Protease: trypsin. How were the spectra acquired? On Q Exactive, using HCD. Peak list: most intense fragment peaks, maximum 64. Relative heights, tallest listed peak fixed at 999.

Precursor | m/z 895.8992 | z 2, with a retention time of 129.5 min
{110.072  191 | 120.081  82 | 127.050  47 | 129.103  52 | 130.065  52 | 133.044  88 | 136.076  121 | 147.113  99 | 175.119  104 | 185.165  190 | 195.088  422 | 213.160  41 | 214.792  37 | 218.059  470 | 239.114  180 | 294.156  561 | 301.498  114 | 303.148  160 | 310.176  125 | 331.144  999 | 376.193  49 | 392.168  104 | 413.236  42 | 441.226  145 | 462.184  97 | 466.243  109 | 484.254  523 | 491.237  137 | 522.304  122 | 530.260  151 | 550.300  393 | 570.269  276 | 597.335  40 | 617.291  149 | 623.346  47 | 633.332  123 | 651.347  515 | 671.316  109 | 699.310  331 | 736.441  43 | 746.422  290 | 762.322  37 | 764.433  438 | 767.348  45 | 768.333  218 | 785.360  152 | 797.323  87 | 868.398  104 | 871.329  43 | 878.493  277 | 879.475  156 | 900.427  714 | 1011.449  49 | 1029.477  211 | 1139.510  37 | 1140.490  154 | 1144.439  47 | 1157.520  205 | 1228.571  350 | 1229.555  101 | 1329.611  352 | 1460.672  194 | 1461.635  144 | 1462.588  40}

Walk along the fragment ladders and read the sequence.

The precursor is at m/z 895.8992, its charge is 2+, and its neutral mass is 1789.784 Da.

The y ions, taken from the C-terminus, build up from water plus a proton (19.018):
y1 147.113: +128.095 = K
y2 310.176: +163.063 = Y
y4 530.260: +220.084 = possibly G + Y (order not shown)
y5 617.291: +87.031 = S
y7 900.427: +283.136 = possibly P + W (order not shown)
y8 1029.477: +129.050 = E
y9 1157.520: +128.043 = Q
y10 1228.571: +71.051 = A
y11 1329.611: +101.040 = T
Difference between MH+ and the last y ion: 461.18 = residues left unassigned

From the N-terminus, the b series, with one proton (1.007) as its origin:
b2 218.059: +217.052 = possibly C(+57.02) + G (order not shown)
b3 331.144: +113.085 = L/I
b4 462.184: +131.040 = M
b(n) 762.322: +300.138 = possibly H + Y, or N + W (order not shown)

Together the steps give <gap 217.052>LMTAQE<gap 283.136>S<gap 220.084>YK, with each open stretch written as its mass. L stands for leucine or isoleucine, which have the same mass.

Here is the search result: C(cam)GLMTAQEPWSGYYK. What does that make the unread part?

217.052: C(cam)G, 217.052 by calculation
283.136: PW, 283.132 by calculation
220.084: GY, 220.085 by calculation
Peptide mass: 1789.780 Da (calculated).

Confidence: very strong, 99%
Assigned peaks: {"y1": 147.11, "y2": 310.18, "y4": 530.26, "y5": 617.29, "y7": 900.43, "y8": 1029.48, "y9": 1157.52, "y10": 1228.57, "y11": 1329.61, "y12": 1460.67, "b2": 218.06, "b3": 331.14, "b4": 462.18, "b7": 762.32, "y1-H2O": 129.10, "y6-H2O": 785.36, "y8-H2O": 1011.45, "y9-H2O": 1139.51, "y9-NH3": 1140.49, "y9-H2O++": 570.27, "a1": 133.04, "a3": 303.15, "imm. Y": 136.08}